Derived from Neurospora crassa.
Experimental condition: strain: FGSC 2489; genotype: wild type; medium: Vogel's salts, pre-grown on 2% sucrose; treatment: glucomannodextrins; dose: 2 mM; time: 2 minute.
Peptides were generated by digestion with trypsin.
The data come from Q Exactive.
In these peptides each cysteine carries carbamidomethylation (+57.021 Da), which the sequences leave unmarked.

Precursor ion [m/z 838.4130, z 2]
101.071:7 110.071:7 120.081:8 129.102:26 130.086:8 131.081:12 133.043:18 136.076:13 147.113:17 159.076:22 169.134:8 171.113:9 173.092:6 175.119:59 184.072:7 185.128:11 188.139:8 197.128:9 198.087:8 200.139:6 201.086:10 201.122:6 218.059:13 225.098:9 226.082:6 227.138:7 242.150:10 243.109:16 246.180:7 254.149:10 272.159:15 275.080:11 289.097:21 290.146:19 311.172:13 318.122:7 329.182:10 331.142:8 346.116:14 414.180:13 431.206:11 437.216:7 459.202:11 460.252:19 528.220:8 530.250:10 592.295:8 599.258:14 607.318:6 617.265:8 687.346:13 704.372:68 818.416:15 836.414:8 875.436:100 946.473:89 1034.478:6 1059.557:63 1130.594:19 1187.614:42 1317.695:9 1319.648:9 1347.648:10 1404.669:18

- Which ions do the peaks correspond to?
  175.119	y1 +R
290.146	y2 +D
460.252	y4 +GI
607.318	y5 +F
704.372	y6 +P
818.416	y7 +N
875.436	y8 +G
946.473	y9 +A
1059.557	y10 +L
1130.594	y11 +A
1187.614	y12 +G
1347.648	y13 +C
1404.669	y14 +G
159.076	b2 +SA
272.159	b3 +L
329.182	b4 +G
617.265	b7 +CGA
687.346	y6-NH3
254.149	b3-H2O
311.172	b4-H2O
528.220	b6-H2O
599.258	b7-H2O
131.081	a2
171.113	int. LG
185.128	int. AL
218.059	int. GC
242.150	int. ALG
243.109	int. AGN
275.080	int. GCG
289.097	int. CGA
331.142	int. LGC
346.116	int. GCGA
120.081	imm(F)
133.043	imm(C(cam))

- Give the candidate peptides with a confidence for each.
  SALGCGALAGNPFGIDR
Probability: 99%
Next best: none

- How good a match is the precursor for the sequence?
  By calculation the m/z is 838.4147, which means an error of -2.0 ppm.

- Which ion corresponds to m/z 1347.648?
  mz=1347.648; ion=y13; description=the last 13 residues (CGALAGNPFGIDR), charge 1+